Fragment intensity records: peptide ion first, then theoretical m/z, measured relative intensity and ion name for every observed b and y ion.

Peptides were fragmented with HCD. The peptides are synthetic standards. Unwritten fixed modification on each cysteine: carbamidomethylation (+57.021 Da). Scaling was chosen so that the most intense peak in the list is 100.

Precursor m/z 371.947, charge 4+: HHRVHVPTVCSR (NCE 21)
175.119   4 <y1> | 211.594   9 <y3^2> | 256.146   1 <b6^3> | 261.129   3 <y4^2> | 262.151   18 <y2>
275.125   1 <b2> | 288.496   4 <b7^3> | 322.179   8 <b8^3> | 334.180   18 <b5^2> | 360.179   8 <y6^2>
383.715   54 <b6^2> | 422.182   100 <y3> | 432.241   6 <b7^2> | 482.765   63 <b8^2> | 521.250   21 <y4>
530.295   1 <b4> | 532.299   8 <b9^2> | 622.298   5 <y5> | 667.354   3 <b5> | 719.350   2 <y6>
766.422   5 <b6>

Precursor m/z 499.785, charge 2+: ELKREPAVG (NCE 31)
175.108   66 <y2> | 243.134   18 <b2> | 246.145   4 <y3> | 328.690   6 <b5^2> | 343.198   28 <y4>
377.216   2 <b6^2> | 378.722   32 <y7^2> | 412.735   48 <b7^2> | 435.264   58 <y8^2> | 462.269   100 <b8^2>
472.240   6 <y5> | 527.330   10 <b4> | 628.341   34 <y6> | 656.373   32 <b5> | 753.425   6 <b6>
756.436   58 <y7> | 824.462   66 <b7> | 869.520   2 <y8>

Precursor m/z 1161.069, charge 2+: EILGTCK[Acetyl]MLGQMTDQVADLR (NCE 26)
175.119   13 <y1> | 243.134   7 <b2> | 288.203   32 <y2> | 403.230   14 <y3> | 474.267   26 <y4>
573.336   7 <y5> | 701.394   16 <y6> | 816.421   15 <y7> | 844.423   6 <b7> | 904.429   5 <y15^2>
917.469   24 <y8> | 975.464   14 <b8> | 983.463   6 <y17^2> | 1040.005   22 <y18^2> | 1048.509   30 <y9>
1088.548   6 <b9> | 1176.568   14 <y10> | 1233.589   100 <y11> | 1273.628   4 <b11> | 1346.673   53 <y12>
1477.714   28 <y13> | 1647.819   4 <y14>

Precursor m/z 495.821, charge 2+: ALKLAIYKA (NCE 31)
185.128   39 <b2> | 218.150   100 <y2> | 313.223   26 <b3> | 381.213   51 <y3> | 403.760   80 <y7^2>
426.307   81 <b4> | 460.302   30 <y8^2> | 494.297   25 <y4> | 497.345   42 <b5> | 565.334   62 <y5>
610.429   41 <b6> | 678.419   89 <y6> | 773.492   39 <b7> | 806.513   98 <y7>

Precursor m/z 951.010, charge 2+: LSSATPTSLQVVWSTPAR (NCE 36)
175.119   11 <y1> | 201.123   8 <b2> | 288.155   2 <b3> | 343.209   14 <y3> | 444.257   6 <y4>
460.240   1 <b5> | 531.289   16 <y5> | 717.368   28 <y6> | 816.436   32 <y7> | 915.505   21 <y8>
1043.563   31 <y9> | 1156.647   16 <y10> | 1243.679   22 <y11> | 1344.727   12 <y12> | 1441.780   100 <y13>
1542.828   9 <y14> | 1613.865   2 <y15>

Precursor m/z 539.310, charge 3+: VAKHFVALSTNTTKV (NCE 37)
118.086   10 <y1> | 171.113   32 <b2> | 218.637   2 <b4^2> | 246.181   81 <y2> | 292.171   21 <b5^2>
299.208   7 <b3> | 332.187   3 <y6^2> | 341.705   21 <b6^2> | 347.229   43 <y3> | 377.224   28 <b7^2>
433.766   10 <b8^2> | 436.267   25 <b4> | 448.277   36 <y4> | 477.282   4 <b9^2> | 562.320   38 <y5>
583.335   100 <b5> | 584.827   3 <b11^2> | 659.362   4 <y12^2> | 663.367   35 <y6> | 682.404   28 <b6>
723.409   3 <y13^2> | 750.399   81 <y7> | 753.441   44 <b7> | 758.928   3 <y14^2> | 863.483   21 <y8>
866.525   13 <b8> | 934.520   25 <y9> | 953.557   4 <b9> | 1033.589   5 <y10> | 1054.604   1 <b10>
1180.657   5 <y11>

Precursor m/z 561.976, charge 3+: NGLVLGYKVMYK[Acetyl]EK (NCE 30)
147.113   24 <y1> | 172.072   21 <b2> | 276.155   13 <y2> | 285.156   30 <b3> | 384.224   5 <b4>
446.261   4 <y3> | 484.268   12 <y7^2> | 565.799   9 <y8^2> | 594.310   58 <y9^2> | 609.324   15 <y4>
650.852   79 <y10^2> | 700.386   100 <y11^2> | 740.365   24 <y5> | 756.928   21 <y12^2> | 785.439   36 <y13^2>
839.433   32 <y6> | 967.528   10 <y7> | 1130.591   4 <y8> | 1187.613   4 <y9>

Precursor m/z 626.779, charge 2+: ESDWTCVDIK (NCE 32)
147.113   30 <y1> | 217.082   9 <b2> | 260.197   50 <y2> | 332.109   11 <b3> | 368.189   2 <y6^2>
375.224   32 <y3> | 461.229   4 <y7^2> | 474.292   18 <y4> | 518.188   2 <b4> | 634.323   56 <y5>
735.371   100 <y6> | 921.450   21 <y7> | 1036.477   18 <y8> | 1123.509   4 <y9>

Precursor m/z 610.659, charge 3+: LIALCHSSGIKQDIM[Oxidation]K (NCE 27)
147.113   5 <y1> | 227.175   20 <b2> | 294.148   3 <y2> | 298.213   9 <b3> | 389.710   1 <y6^2>
407.232   4 <y3> | 522.259   2 <y4> | 561.795   2 <y10^2> | 630.324   10 <y11^2> | 650.318   3 <y5>
654.858   4 <b12^2> | 710.340   22 <y12^2> | 712.372   4 <b13^2> | 766.882   18 <y13^2> | 778.413   2 <y6>
802.400   100 <y14^2> | 858.942   9 <y15^2> | 1035.550   2 <y9> | 1122.582   2 <y10>

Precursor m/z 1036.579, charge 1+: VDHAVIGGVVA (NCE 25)
352.162   7 <b3> | 423.199   38 <b4> | 522.267   85 <b5> | 614.387   3 <y7> | 635.351   82 <b6>
692.373   20 <b7> | 749.394   30 <b8> | 822.483   10 <y9> | 848.462   100 <b9> | 947.531   66 <b10>